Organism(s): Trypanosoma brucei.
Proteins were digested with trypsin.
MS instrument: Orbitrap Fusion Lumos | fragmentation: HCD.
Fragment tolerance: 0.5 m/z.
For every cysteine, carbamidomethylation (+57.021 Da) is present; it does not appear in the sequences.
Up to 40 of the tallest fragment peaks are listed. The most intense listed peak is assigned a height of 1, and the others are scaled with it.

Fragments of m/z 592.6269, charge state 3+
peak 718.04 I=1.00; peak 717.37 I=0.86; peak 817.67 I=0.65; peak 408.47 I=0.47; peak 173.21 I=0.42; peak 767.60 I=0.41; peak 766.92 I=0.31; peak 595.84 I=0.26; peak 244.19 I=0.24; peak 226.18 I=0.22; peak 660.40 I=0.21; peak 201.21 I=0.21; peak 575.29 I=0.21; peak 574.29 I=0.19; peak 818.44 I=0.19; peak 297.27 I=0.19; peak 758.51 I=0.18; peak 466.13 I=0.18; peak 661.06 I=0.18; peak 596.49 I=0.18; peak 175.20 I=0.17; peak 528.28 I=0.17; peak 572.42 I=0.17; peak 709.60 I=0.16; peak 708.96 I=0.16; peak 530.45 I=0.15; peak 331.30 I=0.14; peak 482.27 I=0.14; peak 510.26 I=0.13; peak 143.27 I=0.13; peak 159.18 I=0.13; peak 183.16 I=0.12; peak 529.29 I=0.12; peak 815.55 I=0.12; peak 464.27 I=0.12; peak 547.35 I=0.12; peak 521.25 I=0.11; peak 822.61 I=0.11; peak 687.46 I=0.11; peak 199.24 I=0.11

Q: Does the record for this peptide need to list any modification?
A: No modifications to list.

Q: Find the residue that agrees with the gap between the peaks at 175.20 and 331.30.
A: A residue mass of 156.10, that of arginine (R), matches the observed gap of 156.10.

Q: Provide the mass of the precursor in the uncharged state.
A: 1774.859 Da, where the mass equals 3 times (m/z − 1.00728).

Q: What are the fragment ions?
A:
143.27	b2
175.20	y1
226.18	b3-H2O
244.19	b3
331.30	y2
408.47	y6++
466.13	y7++
530.45	y8++
572.42	y4-NH3
595.84	y9++
660.40	y10++
717.37	b7 or y11++
766.92	y12++
815.55	y6
817.67	y13++

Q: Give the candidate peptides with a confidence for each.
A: AATVNEMEDLLEERR, 0.99

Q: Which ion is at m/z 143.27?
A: Identity of m/z 143.27: b2 - the first 2 residues (AA), charge 1+.

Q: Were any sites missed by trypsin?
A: 1, namely after R14.

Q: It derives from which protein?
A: Uncharacterized protein (Tb11.39.0010, Q386X1), residues 242 to 256; the same sequence is also encoded elsewhere (other genes: 2).